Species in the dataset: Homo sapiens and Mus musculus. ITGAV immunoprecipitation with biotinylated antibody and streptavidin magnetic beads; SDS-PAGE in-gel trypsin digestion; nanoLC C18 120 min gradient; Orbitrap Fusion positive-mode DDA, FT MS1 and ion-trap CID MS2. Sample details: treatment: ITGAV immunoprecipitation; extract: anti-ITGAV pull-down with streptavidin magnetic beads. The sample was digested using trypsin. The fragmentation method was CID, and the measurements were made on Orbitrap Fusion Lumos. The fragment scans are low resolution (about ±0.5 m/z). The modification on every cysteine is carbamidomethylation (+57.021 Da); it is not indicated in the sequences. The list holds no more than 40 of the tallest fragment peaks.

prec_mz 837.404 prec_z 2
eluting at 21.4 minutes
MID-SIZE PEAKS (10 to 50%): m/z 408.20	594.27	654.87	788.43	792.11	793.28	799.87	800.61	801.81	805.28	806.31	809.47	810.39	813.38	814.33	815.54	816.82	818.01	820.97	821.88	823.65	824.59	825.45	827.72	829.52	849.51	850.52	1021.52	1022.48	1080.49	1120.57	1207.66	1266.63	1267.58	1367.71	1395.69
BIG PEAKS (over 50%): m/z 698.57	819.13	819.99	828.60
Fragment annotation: 408.20 is y3, 594.27 is y5, 849.51 is y7, 1021.52 is y9, 1120.57 is y10, 1207.66 is y11, 654.87 is y12++, 1395.69 is y13, 698.57 is y13++, 825.45 is b8, 1080.49 is b10, 1266.63 is b12, 1367.71 is b13, 828.60 is precursor-H2O++, 850.52 is y7 13C, 1022.48 is y9 13C
Peptide matches:
1. FMSTSVGDRVSVTCK (near certain)
Chemical formula: C69H116N20O24S2
Calculated monoisotopic mass: 1672.7913 Da
Explained intensity: 39%
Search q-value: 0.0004
Precursor neutral mass: 1672.793 Da
Order not shown by the fragments: F1-M2, G7-D8, R9-V10, S11-V12, C14-K15